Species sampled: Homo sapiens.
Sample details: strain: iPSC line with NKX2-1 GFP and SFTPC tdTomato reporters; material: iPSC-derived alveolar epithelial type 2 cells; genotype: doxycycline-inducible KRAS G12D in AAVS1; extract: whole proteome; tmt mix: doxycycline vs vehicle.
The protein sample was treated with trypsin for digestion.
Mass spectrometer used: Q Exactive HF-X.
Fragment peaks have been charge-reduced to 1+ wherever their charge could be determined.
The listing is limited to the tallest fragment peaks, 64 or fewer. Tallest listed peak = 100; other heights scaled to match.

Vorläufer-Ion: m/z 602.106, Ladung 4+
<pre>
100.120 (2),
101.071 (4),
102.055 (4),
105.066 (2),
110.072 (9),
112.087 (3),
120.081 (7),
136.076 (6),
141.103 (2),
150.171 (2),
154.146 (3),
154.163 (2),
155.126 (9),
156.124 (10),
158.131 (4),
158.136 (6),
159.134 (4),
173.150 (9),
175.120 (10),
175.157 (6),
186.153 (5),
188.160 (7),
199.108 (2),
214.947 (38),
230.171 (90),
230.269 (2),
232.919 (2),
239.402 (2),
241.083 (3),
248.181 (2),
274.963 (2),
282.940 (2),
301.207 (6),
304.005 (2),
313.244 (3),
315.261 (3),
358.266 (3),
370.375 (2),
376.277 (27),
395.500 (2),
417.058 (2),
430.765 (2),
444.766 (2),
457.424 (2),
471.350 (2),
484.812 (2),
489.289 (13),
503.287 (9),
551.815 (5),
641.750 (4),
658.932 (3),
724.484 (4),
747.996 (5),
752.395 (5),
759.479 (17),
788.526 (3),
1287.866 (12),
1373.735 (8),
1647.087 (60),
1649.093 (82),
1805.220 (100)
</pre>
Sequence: (tmt)-K(tmt)GDEVDGVDEVAK(tmt)K(tmt) (good, 90%)
Formula: C94[13C]16H185N21[15N]4O33
Intensity explained: 24%
Protein's organism: Homo sapiens
Order not fixed by the main ion series: K1-D3, V5-D6, G7-D9, E10-K13
Interpreted peaks:
- 102.055: imm(E)
- 230.171: tag ion
- 358.266: y1-H2O
- 376.277: y1
- 444.766: b4²⁺
- 551.815: b6²⁺
- 759.479: b3
- 1373.735: b9